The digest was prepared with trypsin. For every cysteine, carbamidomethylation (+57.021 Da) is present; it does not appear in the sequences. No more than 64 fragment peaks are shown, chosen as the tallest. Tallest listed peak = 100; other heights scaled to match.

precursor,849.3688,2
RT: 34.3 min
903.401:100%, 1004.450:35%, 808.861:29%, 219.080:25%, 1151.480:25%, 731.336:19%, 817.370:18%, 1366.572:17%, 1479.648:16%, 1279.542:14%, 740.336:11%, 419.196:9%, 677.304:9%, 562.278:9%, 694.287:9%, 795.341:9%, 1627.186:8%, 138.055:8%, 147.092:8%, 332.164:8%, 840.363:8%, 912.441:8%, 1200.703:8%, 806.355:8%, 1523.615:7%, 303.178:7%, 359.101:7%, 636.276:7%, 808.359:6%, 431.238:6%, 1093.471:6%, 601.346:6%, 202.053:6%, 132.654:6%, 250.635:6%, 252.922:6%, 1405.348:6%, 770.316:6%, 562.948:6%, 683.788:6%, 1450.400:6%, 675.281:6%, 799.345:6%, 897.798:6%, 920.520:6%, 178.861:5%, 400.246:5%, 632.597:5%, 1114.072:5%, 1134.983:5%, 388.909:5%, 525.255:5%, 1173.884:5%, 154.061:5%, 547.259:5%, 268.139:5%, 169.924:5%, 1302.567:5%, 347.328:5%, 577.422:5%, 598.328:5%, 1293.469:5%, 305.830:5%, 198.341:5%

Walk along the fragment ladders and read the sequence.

Taking the precursor at m/z 849.3688 with its charge of 2+, we get a neutral mass of 1696.723 Da.

y ladder, read from the C-terminal end, beginning with water plus a proton (19.018):
y2 303.178: +284.160 = possibly Q + R (order not shown)
y3 431.238: +128.060 = Q
y4 562.278: +131.040 = M
y5 677.304: +115.026 = D
y6 806.355: +129.051 = E
y7 903.401: +97.046 = P
y8 1004.450: +101.049 = T
y9 1151.480: +147.030 = M(+15.99)
y10 1279.542: +128.062 = Q
y11 1366.572: +87.030 = S
y12 1479.648: +113.076 = L/I
The last y ion falls 218.08 short of MH+, which corresponds to possibly A + M(+15.99), or M + S (order not shown)

b series, N-terminal end first, starting from the mass of a proton (1.007):
b2 219.080: +218.073 = possibly A + M(+15.99), or M + S (order not shown)
b3 332.164: +113.084 = L/I
b4 419.196: +87.032 = S
b5 547.259: +128.063 = Q
b6 694.287: +147.028 = M(+15.99)
b7 795.341: +101.054 = T
b ion 1523.615: +728.274 = a stretch that the mass alone does not identify
Gap from the last b ion to MH+ - H2O: 156.10 = R

Given the precursor mass, the b ion at 1523.615 and the y ion at 303.178 break bonds that are 128.06 apart: Q

These singly charged ions give only part of the sequence: <218.073>LSQM(ox)TPEDMQQR. L = Leu or Ile.

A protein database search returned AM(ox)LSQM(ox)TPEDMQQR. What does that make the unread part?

218.073: AM(ox), 218.073 by calculation
Calculated mass 1696.722 Da; observed 1696.723 Da.

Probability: 0.99
Fragment annotation: y7 at 903.401; y8 at 1004.450; b2 at 219.080; y9 at 1151.480; y12-H2O^2+ at 731.336; prec-CH4SO^2+ at 817.370; y11 at 1366.572; y12 at 1479.648; y10 at 1279.542; y12^2+ at 740.336; b4 at 419.196; y5 at 677.304; y4 at 562.278; b6 at 694.287; b7 at 795.341; b3 at 332.164; prec-H2O^2+ at 840.363; y6 at 806.355; b13 at 1523.615; y2 at 303.178; y3 at 431.238; y11^2+ at 683.788; y11-NH3^2+ at 675.281; b5 at 547.259